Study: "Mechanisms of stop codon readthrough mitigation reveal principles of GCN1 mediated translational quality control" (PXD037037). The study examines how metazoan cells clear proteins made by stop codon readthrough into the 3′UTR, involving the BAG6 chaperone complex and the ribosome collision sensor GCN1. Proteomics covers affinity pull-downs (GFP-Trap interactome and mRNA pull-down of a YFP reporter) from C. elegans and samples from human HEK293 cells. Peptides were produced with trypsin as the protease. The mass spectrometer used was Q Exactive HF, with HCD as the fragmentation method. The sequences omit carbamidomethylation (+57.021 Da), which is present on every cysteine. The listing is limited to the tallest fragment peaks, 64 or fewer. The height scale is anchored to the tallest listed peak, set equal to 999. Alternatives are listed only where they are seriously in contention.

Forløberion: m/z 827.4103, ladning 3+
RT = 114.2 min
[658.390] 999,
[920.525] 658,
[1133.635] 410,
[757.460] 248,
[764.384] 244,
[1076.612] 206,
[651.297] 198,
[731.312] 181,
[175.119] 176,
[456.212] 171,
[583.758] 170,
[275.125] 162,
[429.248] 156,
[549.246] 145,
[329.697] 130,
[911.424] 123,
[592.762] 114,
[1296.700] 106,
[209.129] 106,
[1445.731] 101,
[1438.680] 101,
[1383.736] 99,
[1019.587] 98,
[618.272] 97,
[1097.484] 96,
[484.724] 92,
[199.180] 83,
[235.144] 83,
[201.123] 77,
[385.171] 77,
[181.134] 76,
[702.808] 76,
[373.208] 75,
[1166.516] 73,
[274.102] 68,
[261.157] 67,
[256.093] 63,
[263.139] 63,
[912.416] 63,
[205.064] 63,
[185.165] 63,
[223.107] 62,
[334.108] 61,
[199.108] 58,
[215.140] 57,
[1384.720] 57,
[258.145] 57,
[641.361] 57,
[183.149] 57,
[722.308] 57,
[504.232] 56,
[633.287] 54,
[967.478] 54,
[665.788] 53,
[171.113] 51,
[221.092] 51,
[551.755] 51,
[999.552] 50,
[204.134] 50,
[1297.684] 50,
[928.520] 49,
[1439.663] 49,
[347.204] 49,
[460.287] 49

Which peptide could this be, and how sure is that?
HHQTFIM(ox)GESYGGVYVPTLTAR - 0.99

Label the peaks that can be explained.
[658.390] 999 [y6],
[920.525] 658 [y8],
[1133.635] 410 [y11],
[757.460] 248 [y7],
[764.384] 244 [b6],
[1076.612] 206 [y10],
[651.297] 198 [b5],
[731.312] 181 [b13^2+],
[175.119] 176 [y1],
[456.212] 171 [b7^2+],
[583.758] 170 [b10-H2O^2+],
[275.125] 162 [b2],
[429.248] 156 [unassigned],
[549.246] 145 [b9^2+],
[329.697] 130 [y6^2+],
[911.424] 123 [b7],
[592.762] 114 [b10^2+],
[1296.700] 106 [y12],
[209.129] 106 [unassigned],
[1445.731] 101 [unassigned],
[1438.680] 101 [unassigned],
[1383.736] 99 [y13],
[1019.587] 98 [y9],
[618.272] 97 [unassigned],
[1097.484] 96 [b9],
[484.724] 92 [b8^2+],
[199.180] 83 [unassigned],
[235.144] 83 [internal-VY-CO],
[201.123] 77 [unassigned],
[385.171] 77 [b3-H2O],
[181.134] 76 [unassigned],
[702.808] 76 [b12^2+],
[373.208] 75 [unassigned],
[1166.516] 73 [b10-H2O],
[274.102] 68 [internal-GES],
[261.157] 67 [unassigned],
[256.093] 63 [internal-GES-H2O],
[263.139] 63 [internal-VY],
[912.416] 63 [unassigned],
[205.064] 63 [internal-M(ox)G],
[185.165] 63 [unassigned],
[223.107] 62 [unassigned],
[334.108] 61 [internal-M(ox)GE],
[199.108] 58 [internal-PT],
[215.140] 57 [internal-TL],
[1384.720] 57 [unassigned],
[258.145] 57 [unassigned],
[641.361] 57 [y6-NH3],
[183.149] 57 [unassigned],
[722.308] 57 [b13-H2O^2+],
[504.232] 56 [b4],
[633.287] 54 [b5-H2O],
[967.478] 54 [unassigned],
[665.788] 53 [b11-NH3^2+],
[171.113] 51 [internal-PT-CO],
[221.092] 51 [internal-YG],
[551.755] 51 [unassigned],
[999.552] 50 [unassigned],
[204.134] 50 [unassigned],
[1297.684] 50 [unassigned],
[928.520] 49 [unassigned],
[1439.663] 49 [unassigned],
[347.204] 49 [y3],
[460.287] 49 [y4]

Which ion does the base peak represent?
Peak at m/z 658.390, assigned y6: the last 6 residues (PTLTAR), charge 1+.

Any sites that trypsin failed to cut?
Zero missed sites.

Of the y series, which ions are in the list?
y1, y3, y4, y6, y7, y8, y9, y10, y11, y12 and y13.

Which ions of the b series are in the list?
b2, b4, b5, b6, b7, b8, b9, b10, b12 and b13.